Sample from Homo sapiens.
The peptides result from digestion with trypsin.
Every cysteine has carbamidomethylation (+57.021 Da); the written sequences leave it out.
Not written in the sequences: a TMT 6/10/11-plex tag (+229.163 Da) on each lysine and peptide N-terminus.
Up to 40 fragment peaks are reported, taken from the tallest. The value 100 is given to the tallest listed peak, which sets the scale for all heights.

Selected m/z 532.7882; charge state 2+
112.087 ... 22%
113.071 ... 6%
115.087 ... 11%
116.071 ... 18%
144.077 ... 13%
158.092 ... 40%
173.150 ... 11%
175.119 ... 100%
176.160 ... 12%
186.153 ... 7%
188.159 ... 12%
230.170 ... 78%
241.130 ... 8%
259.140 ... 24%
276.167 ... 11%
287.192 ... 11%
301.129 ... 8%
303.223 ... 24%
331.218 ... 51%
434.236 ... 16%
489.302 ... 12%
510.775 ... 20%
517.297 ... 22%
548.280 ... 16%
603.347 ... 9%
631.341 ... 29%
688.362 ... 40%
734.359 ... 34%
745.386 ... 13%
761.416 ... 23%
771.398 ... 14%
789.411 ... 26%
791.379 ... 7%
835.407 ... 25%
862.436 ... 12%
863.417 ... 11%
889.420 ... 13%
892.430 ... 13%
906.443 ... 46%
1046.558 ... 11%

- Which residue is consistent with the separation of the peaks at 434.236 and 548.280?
  gap=114.044; residue=asparagine (N); residue mass=114.043

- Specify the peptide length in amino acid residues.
  The peptide has 7 residues.

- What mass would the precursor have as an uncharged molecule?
  That works out to 1063.562 Da: (m/z − 1.00728) × 2.

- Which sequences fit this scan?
  1. TWNGTTR (prob. 0.99)

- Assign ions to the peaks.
  112.087 -> R-NH3 immonium, 158.092 -> y1-NH3+, 175.119 -> y1+, 230.170 -> whole tag, 259.140 -> y2-NH3+, 276.167 -> y2+, 301.129 -> internal WN, 303.223 -> a1+, 331.218 -> b1+, 434.236 -> y4+, 489.302 -> a2+, 517.297 -> b2+, 548.280 -> y5+, 603.347 -> a3+, 631.341 -> b3+, 688.362 -> b4+, 734.359 -> y6+, 761.416 -> a5+, 771.398 -> b5-H2O+, 789.411 -> b5+

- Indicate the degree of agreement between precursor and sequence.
  With a calculated m/z of 532.7880, the error comes to +0.5 ppm.